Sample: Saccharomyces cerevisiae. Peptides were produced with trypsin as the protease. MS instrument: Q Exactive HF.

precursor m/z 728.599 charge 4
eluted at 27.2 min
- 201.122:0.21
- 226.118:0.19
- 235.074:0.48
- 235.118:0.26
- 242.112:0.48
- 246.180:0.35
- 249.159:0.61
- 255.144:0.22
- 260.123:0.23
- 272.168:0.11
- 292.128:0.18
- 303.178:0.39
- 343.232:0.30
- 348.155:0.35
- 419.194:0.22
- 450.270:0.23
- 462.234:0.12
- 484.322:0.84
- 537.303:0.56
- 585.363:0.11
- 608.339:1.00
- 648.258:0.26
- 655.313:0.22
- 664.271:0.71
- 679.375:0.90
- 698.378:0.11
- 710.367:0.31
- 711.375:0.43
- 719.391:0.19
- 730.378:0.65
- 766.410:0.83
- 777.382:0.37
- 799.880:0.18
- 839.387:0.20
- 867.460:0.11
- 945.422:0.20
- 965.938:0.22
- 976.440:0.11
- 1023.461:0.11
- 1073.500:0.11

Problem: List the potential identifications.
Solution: M[+15.9949]SLAPHEYKPVQTTESDNTSAASGFVK
Assignment confidence: 0.99

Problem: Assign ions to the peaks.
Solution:
- y2, 246.180
- y4, 450.270
- y5, 537.303
- y6, 608.339
- y7, 679.375
- y8, 766.410
- y9, 867.460
- b2, 235.074
- b3, 348.155
- b4, 419.194
- b8, 945.422
- b9, 1073.500
- b17^2+, 965.938
- int SL, 201.122
- int PH, 235.118
- int TSA-18, 242.112
- int TSA, 260.123
- int SGF, 292.128

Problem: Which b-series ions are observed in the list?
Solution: b2, b3, b4, b8, b9 and b17.

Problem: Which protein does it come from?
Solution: Activator of SKN7 protein 10 (ASK10, P48361), residues 222 to 248.

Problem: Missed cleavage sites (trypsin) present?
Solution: Missed cleavages: none.